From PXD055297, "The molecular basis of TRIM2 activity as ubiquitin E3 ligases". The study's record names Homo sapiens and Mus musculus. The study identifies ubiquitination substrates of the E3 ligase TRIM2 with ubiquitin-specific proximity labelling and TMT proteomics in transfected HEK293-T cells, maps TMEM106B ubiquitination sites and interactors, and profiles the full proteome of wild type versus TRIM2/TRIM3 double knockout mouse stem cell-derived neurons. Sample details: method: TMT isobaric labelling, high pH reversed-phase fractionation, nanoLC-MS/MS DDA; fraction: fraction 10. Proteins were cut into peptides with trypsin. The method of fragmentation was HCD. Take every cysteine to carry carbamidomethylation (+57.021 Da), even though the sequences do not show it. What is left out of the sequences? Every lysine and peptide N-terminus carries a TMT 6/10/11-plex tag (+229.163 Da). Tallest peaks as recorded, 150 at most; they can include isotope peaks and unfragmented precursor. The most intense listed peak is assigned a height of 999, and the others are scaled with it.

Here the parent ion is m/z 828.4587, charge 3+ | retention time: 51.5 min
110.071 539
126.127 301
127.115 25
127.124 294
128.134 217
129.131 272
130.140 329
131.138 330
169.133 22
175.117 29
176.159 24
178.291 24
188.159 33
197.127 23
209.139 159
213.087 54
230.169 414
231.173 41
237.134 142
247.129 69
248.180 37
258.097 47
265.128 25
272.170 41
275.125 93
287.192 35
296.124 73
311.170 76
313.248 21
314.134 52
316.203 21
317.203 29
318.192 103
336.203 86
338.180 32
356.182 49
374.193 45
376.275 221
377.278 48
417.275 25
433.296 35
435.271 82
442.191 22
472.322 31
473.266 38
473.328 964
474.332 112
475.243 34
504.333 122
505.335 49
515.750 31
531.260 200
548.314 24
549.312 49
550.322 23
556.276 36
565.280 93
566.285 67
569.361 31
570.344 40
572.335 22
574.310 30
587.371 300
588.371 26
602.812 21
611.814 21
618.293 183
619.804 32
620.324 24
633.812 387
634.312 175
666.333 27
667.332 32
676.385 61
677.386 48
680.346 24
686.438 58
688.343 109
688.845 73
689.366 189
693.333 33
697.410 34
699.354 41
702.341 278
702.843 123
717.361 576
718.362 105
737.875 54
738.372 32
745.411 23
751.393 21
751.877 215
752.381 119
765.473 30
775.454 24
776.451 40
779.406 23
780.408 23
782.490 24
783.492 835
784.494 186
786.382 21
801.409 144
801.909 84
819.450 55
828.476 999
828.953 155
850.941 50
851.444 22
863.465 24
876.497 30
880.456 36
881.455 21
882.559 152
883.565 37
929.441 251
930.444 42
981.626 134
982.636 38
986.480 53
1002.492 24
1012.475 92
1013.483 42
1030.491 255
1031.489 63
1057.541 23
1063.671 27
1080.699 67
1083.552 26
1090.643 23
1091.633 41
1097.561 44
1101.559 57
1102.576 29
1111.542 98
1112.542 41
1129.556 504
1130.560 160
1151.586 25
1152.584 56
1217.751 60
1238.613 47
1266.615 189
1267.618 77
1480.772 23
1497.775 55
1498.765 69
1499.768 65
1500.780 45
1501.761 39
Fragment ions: y1 +K at 376.28, y2 +P at 473.33, y3 +N at 587.37, y4 +V at 686.44, y5 +P at 783.49, y6 +V at 882.56, y7 +V at 981.63, y8 +V at 1080.70, y9 +H at 1217.75, b1 +G at 287.19, b3 +ED at 531.26, b4 +S at 618.29, b5 +V at 717.36, b7 +PD at 929.44, b8 +T at 1030.49, b9 +V at 1129.56, b10 +H at 1266.62, b10(2+) at 633.81, b11(2+) +H at 702.34, b12(2+) +V at 751.88, b13(2+) +V at 801.41, b14(2+) +V at 850.94, y3-H2O at 569.36, y3-NH3 at 570.34, y8-NH3 at 1063.67, b5-H2O at 699.35, b8-H2O at 1012.48, b9-H2O at 1111.54, b11-H2O(2+) at 693.33, a5 at 689.37, a8 at 1002.49, a9 at 1101.56, a10 at 1238.61, internal VP-CO at 169.13, internal VP at 197.13, internal VH-CO at 209.14, internal PD at 213.09, internal VH at 237.13, internal HH-CO at 247.13, internal HH at 275.13, internal PDT-H2O at 296.12, internal PVN at 311.17, internal PDT at 314.13, internal HVV at 336.20, internal TVH at 338.18, internal VHH at 374.19, internal HVVV at 435.27, internal TVHH at 475.24, Imm-H at 110.07, whole tag at 230.17, tag reporter at 126.13, tag reporter at 127.12, tag reporter at 128.13, tag reporter at 129.13, tag reporter at 130.14, tag reporter at 131.14, whole tag M+1 at 231.17, y1 M+1 at 377.28, y2 M+1 at 474.33, y3 M+1 at 588.37, b10(2+) M+1 at 634.31, b11(2+) M+1 at 702.84, b5 M+1 at 718.36, b12(2+) M+1 at 752.38, y5 M+1 at 784.49, b13(2+) M+1 at 801.91, b14(2+) M+1 at 851.44, y6 M+1 at 883.57, b7 M+1 at 930.44, y7 M+1 at 982.64, b8-H2O M+1 at 1013.48, b8 M+1 at 1031.49, b9-H2O M+1 at 1112.54, b9 M+1 at 1130.56, b10 M+1 at 1267.62
Ranked matches:
1. GEDSVPDTVHHVVVPVNPK, very strong
Formula: C105[13C]8H181N27[15N]2O33; Calculated mass: 2482.3586 Da; Precursor mass error: -1.7 ppm; Cleavages seen: 16 of 18; Order taken from the database: E2-D3, P6-D7